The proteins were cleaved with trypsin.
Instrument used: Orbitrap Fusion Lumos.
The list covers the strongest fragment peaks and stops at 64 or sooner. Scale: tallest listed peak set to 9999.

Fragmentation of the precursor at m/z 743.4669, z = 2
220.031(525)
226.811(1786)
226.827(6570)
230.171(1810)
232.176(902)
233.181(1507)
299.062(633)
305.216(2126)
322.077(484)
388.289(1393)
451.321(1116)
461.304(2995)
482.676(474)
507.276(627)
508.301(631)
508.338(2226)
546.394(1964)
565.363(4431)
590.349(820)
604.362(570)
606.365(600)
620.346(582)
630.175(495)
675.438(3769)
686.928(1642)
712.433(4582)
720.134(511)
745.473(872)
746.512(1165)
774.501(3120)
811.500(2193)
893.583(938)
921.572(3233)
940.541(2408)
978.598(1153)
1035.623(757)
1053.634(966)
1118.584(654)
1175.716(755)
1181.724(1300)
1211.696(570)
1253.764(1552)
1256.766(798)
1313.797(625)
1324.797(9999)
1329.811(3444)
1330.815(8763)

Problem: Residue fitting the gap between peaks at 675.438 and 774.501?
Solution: The observed gap, 99.063, agrees with the residue mass of valine (V), 99.068.

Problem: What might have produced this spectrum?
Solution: LK(tmtpro)EVFGGK(tmtpro) (prob. 99%)

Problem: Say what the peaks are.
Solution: 451.321 [y1], 508.338 [y2], 565.363 [y3], 712.433 [y4], 811.500 [y5], 940.541 [y6], 686.928 [y7^2+], 546.394 [b2], 675.438 [b3], 774.501 [b4], 921.572 [b5], 978.598 [b6], 1035.623 [b7], 746.512 [a4], 893.583 [a5], 305.216 [tag ion]

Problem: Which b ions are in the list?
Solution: b2, b3, b4, b5, b6 and b7.

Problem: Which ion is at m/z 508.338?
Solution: The ion observed at m/z 508.338 is y2. It represents the last 2 residues (GK), charge 1+.

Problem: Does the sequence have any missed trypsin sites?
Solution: Cleavage was missed after K2, for a total of 1.

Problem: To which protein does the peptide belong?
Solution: DM2 domain-containing protein (Bd1337, Q6MNC2), residues 116 to 123.